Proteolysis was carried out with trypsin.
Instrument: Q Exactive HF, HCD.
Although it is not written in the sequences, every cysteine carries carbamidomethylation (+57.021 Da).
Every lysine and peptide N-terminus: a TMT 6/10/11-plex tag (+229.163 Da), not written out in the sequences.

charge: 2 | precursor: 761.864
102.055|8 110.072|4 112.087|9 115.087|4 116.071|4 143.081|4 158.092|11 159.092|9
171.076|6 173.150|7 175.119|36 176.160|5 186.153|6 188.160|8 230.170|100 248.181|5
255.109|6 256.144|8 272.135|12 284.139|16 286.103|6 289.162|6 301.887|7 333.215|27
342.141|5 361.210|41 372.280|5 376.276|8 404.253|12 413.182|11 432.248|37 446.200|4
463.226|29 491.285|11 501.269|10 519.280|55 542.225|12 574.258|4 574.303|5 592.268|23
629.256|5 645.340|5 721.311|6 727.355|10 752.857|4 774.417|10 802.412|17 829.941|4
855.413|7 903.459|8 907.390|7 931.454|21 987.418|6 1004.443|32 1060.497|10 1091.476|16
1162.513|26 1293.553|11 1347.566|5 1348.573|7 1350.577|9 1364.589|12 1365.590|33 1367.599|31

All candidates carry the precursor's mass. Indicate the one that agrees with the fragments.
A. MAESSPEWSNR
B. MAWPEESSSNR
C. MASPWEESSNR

The answer is C, MASPWEESSNR.

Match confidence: 0.99
Ions assigned: y1 = 175.119 | y2 = 289.162 | y4 = 463.226 | y5 = 592.268 | y6 = 721.311 | y7 = 907.390 | y8 = 1004.443 | y9 = 1091.476 | y10 = 1162.513 | b1 = 361.210 | b2 = 432.248 | b3 = 519.280 | b5 = 802.412 | b6 = 931.454 | b7 = 1060.497 | y1-NH3 = 158.092 | y2-NH3 = 272.135 | y4-NH3 = 446.200 | y5-H2O = 574.258 | y8-NH3 = 987.418 | b3-H2O = 501.269 | a1 = 333.215 | a2 = 404.253 | a3 = 491.285 | a5 = 774.417 | a6 = 903.459 | parent-H2O++ = 752.857 | int PW-CO = 256.144 | int PW = 284.139 | int PWE = 413.182 | int PWEE = 542.225 | int PWEES = 629.256 | E immonium = 102.055 | R-NH3 immonium = 112.087 | W immonium = 159.092 | cleaved tag = 230.170